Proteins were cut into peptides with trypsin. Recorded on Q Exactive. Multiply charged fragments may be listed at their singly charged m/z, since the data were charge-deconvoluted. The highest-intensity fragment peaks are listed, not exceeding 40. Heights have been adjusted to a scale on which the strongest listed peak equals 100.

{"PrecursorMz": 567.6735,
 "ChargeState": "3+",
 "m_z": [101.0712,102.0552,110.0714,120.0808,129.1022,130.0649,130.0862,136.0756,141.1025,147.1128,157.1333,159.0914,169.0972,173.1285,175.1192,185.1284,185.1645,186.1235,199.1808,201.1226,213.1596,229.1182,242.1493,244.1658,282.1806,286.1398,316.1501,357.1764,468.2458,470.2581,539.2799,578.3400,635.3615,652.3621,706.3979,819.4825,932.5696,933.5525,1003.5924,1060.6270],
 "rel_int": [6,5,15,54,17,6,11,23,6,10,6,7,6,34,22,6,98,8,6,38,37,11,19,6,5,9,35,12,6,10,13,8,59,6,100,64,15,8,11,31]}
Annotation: [(175.1192, "y1 +R"), (578.3400, "y4 +AK[+57.0215]F"), (635.3615, "y5 +G"), (706.3979, "y6 +A"), (819.4825, "y7 +I"), (932.5696, "y8 +L"), (1060.6270, "y10 +GA"), (213.1596, "b2 +VL"), (282.1806, "b3-H2O"), (185.1645, "a2"), (157.1333, "int AL-CO"), (173.1285, "int LS-CO"), (185.1284, "int AL"), (201.1226, "int LS"), (229.1182, "int LD"), (242.1493, "int LGA"), (286.1398, "int DLG"), (316.1501, "int SLD"), (357.1764, "int DLGA"), (120.0808, "immonium F")]
Plausible peptides:
#1 VLSLDLGALIAGAK[+57.0215]FR: 70%
Neutral mass: 1699.999 Da